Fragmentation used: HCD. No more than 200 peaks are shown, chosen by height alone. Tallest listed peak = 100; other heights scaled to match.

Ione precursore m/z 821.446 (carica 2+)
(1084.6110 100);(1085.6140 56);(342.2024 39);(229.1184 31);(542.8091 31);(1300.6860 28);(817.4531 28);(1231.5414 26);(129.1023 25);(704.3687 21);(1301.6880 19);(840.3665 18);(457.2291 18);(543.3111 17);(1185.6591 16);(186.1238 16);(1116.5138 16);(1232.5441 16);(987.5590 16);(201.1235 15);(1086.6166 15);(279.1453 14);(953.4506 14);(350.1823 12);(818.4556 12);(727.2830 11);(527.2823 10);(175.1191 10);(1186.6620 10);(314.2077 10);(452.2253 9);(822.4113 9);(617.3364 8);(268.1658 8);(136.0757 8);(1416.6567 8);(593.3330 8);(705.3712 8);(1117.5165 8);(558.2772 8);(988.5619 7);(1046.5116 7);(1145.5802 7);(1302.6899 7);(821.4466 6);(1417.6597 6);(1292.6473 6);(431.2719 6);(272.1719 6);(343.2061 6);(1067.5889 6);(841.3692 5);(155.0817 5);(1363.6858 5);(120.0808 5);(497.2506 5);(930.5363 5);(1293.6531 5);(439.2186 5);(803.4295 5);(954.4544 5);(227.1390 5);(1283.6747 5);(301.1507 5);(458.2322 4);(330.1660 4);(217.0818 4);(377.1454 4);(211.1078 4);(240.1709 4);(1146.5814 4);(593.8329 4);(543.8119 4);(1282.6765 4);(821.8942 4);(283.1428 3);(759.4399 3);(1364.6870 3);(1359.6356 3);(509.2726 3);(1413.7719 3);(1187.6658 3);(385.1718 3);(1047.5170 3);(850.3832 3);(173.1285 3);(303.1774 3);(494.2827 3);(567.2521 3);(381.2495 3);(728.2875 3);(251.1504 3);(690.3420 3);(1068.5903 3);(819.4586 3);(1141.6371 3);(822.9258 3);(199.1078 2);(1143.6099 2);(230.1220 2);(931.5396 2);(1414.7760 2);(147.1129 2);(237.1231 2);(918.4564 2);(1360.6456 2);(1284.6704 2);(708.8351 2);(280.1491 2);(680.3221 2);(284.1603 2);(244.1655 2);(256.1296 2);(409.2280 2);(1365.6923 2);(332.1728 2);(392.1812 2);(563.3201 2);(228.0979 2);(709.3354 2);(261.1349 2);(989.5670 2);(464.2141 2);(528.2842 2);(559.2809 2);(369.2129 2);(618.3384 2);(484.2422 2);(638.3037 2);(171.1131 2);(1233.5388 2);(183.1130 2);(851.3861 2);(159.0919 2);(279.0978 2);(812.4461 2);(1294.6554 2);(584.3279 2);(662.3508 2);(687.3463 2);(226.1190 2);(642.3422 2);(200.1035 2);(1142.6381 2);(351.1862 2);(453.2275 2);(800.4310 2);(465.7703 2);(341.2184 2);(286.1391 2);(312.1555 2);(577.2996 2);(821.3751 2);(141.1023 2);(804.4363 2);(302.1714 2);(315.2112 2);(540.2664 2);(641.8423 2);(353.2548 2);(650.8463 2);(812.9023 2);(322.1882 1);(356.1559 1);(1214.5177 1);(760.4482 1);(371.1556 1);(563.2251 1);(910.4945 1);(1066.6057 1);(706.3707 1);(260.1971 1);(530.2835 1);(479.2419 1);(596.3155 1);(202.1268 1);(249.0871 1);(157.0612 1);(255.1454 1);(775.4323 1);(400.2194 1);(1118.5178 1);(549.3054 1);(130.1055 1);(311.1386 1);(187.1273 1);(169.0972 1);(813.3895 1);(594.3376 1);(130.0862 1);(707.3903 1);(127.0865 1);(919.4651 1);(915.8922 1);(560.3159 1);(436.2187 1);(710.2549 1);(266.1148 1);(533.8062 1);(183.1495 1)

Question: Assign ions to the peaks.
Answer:
y1 +R: 175.1191
y2 +Q: 303.1774
y3 +K: 431.2719
y4 +E: 560.3159
y5 +G: 617.3364
y6 +S: 704.3687
y7 +L: 817.4531
y7^2+: 409.2280
y8 +I: 930.5363
y8^2+: 465.7703
y9 +G: 987.5590
y9^2+: 494.2827
y10 +P: 1084.6110
y10^2+: 542.8091
y11 +T: 1185.6591
y11^2+: 593.3330
y12 +D: 1300.6860
y12^2+: 650.8463
y13 +I: 1413.7719
y13^2+: 707.3903
b2 +[+42.0106]-SV: 229.1184
b3 +I: 342.2024
b4 +D: 457.2291
b5 +T: 558.2772
y6-NH3: 687.3463
y7-NH3: 800.4310
y10-H2O: 1066.6057
y10-NH3: 1067.5889
y10-H2O^2+: 533.8062
y11-H2O^2+: 584.3279
y12-H2O: 1282.6765
y12-H2O^2+: 641.8423
b2-H2O: 211.1078
b4-H2O: 439.2186
b5-H2O: 540.2664
a2: 201.1235
a3: 314.2077
a5: 530.2835
prec-H2O^2+: 812.4461
prec^2+: 821.4466
internal PG-CO: 127.0865
internal PG: 155.0817
internal GI: 171.1131
internal TP: 199.1078
internal DT: 217.0818
internal TPG: 256.1296
internal PGI: 268.1658
internal IDT-H2O: 312.1555
internal IDT: 330.1660
internal TPGI: 369.2129
internal DTPG: 371.1556
internal PGIL: 381.2495
a2 iso1: 202.1268
b2 iso1: 230.1220
a3 iso1: 315.2112
b3 iso1: 343.2061
b4 iso1: 458.2322
y10^2+ iso1: 543.3111
y10^2+ iso2: 543.8119
b5 iso1: 559.2809
y11^2+ iso1: 593.8329
y11^2+ iso2: 594.3376
y5 iso1: 618.3384
y12-H2O^2+ iso1: 642.3422
y6 iso1: 705.3712
y6 iso2: 706.3707
y7 iso1: 818.4556
y7 iso2: 819.4586
y8 iso1: 931.5396
y9 iso1: 988.5619
y9 iso2: 989.5670
y10-NH3 iso1: 1068.5903
y10 iso1: 1085.6140
y10 iso2: 1086.6166
y11 iso1: 1186.6620
y11 iso2: 1187.6658
y12-H2O iso1: 1283.6747
y12-H2O iso2: 1284.6704
y12 iso1: 1301.6880
y12 iso2: 1302.6899
y13 iso1: 1414.7760

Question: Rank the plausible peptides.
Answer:
1) [+42.0106]-SVIDTPGILSGEKQR, 99%

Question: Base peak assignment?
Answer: That's y10 at m/z 1084.6110, in other words the last 10 residues (PGILSGEKQR), charge 1+.

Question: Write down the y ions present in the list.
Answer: y1, y2, y3, y4, y5, y6, y7, y8, y9, y10, y11, y12 and y13.

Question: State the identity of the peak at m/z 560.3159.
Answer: The ion y4 accounts for m/z 560.3159: the last 4 residues (EKQR), charge 1+.

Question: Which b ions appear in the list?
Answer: b2, b3, b4 and b5.